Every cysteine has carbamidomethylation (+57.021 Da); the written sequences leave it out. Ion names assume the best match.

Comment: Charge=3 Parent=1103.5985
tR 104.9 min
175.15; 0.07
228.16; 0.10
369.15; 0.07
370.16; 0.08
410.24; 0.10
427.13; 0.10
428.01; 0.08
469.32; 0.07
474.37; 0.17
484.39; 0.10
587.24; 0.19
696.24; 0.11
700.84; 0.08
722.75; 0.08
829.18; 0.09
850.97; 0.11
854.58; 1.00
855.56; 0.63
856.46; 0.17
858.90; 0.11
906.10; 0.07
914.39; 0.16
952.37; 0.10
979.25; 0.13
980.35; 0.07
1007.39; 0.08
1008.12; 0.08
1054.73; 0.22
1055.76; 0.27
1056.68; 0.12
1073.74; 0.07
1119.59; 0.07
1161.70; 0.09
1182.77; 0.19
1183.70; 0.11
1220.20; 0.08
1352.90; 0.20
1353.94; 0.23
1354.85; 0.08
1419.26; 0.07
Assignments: 175.15: y1, 228.16: b2, 410.24: b7++, 474.37: y4, 484.39: y9++, 854.58: y8, 855.56: y8 iso1, 858.90: b15++, 979.25: b17++, 1007.39: b18++, 1054.73: y10, 1161.70: b10, 1182.77: y11, 1183.70: y11 iso1, 1352.90: y13, 1353.94: y25-H2O++
Rank 1: LNIDEHPGVWQQIGQQLGLQSIPAVIAIDR 90%
Mods: none | Explained intensity: 59% | Bonds covered: 12 of 29 | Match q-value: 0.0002 | Order not fixed by the main ion series: L1-N2, I3-P7, G8-W10, Q11-Q15, Q16-L17, P23-I26, A27-D29

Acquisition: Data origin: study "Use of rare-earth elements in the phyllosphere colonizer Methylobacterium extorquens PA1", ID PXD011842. Sample species: Methylorubrum extorquens PA1. Sample details: strain: PA1; material: bacterial cells. The digestion used trypsin. Instrument: Orbitrap Fusion, HCD. Fragment masses are of low resolution, good to about 0.5 m/z.